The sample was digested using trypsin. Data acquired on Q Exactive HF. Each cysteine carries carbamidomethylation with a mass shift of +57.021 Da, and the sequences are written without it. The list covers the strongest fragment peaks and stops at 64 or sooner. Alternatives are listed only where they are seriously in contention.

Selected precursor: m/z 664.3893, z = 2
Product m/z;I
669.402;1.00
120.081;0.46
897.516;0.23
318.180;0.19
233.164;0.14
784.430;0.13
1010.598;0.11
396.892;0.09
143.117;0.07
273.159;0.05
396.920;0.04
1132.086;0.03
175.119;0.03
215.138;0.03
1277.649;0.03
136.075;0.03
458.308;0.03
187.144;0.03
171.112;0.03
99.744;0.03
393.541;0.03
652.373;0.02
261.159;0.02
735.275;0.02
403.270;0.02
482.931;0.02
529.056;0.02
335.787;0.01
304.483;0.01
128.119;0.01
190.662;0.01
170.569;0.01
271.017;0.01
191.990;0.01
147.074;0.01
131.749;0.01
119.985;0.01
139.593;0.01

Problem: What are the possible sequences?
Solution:
1. GLFIIDPNGILR [0.99]

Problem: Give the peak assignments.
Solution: immonium F 120.081; a2 143.117; b2 171.112; y1 175.119; internal-LF-CO 233.164; internal-LF 261.159; b3 318.180; y4 458.308; y6-NH3 652.373; y6 669.402; y7 784.430; y8 897.516; y9 1010.598

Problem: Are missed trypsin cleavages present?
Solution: Count: 0.

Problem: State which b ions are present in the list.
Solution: b2 and b3.

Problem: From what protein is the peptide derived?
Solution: Thioredoxin peroxidase (TPx-1, O97161), residues 125 to 136 (other genes whose proteins hold it: 1).